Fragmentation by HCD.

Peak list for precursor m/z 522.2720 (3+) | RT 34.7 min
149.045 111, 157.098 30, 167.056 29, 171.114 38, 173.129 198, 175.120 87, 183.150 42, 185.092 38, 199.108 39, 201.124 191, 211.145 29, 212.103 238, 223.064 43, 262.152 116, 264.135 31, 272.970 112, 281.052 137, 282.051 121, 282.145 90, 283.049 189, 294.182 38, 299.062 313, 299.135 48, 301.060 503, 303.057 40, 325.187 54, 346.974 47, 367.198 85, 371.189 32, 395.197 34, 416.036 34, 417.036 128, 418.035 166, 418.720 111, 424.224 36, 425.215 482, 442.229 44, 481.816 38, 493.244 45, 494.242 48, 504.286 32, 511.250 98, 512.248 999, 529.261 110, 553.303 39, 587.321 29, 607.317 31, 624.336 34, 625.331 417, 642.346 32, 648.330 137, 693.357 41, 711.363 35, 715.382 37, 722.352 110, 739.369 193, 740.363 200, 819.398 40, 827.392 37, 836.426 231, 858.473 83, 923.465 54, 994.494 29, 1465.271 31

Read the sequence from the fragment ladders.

Precursor m/z 522.2720 at 3+ works out to 1563.794 Da neutral mass.

y series (read from the C-terminus; start 19.018, water plus a proton):
y1 175.120: +156.102 = R
y2 262.152: +87.032 = S
y3 425.215: +163.063 = Y
y4 512.248: +87.033 = S
y5 625.331: +113.083 = L/I
y6 739.369: +114.038 = N
y7 836.426: +97.057 = P
y8 923.465: +87.039 = S
y9 994.494: +71.029 = A
Delta mass, final y ion to intact peptide (MH+): 570.31 = residues left unassigned

b series, N-terminal end first, starting from the mass of a proton (1.007):
b2 201.124: +200.117 = perhaps L/I + S, or T + V (order unknown)
b? 642.346: +441.222 = residues left unassigned

Joining the ladders at b 201.124 and y 994.494: 370.19 = residues left unassigned

These singly charged ions give only part of the sequence: {200.117}{370.19}ASPNLSYSR. L = Leu or Ile.

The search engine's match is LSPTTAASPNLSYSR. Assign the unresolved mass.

The gap of 200.117 is LS, calculated 200.116.
The gap of 370.19 is PTTA, calculated 370.185.
Calculated mass 1563.789 Da; observed 1563.794 Da.

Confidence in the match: 0.99
Explained peaks:
y1	175.120
y2	262.152
y3	425.215
y4	512.248
y5	625.331
y6	739.369
y7	836.426
y7++	418.720
y8	923.465
y9	994.494
b2	201.124
b7	642.346
y4-H2O	494.242
y5-H2O	607.317
y6-NH3	722.352
y7-NH3	819.398
b6-H2O	553.303
b7-H2O	624.336
b8-H2O	711.363
a2	173.129
internal-SP-CO	157.098
internal-PT-CO	171.114
internal-SP	185.092
internal-PT	199.108
internal-PN	212.103
internal-SPN	299.135
internal-PNL	325.187
internal-PTTAA	442.229
internal-PTTAAS	529.261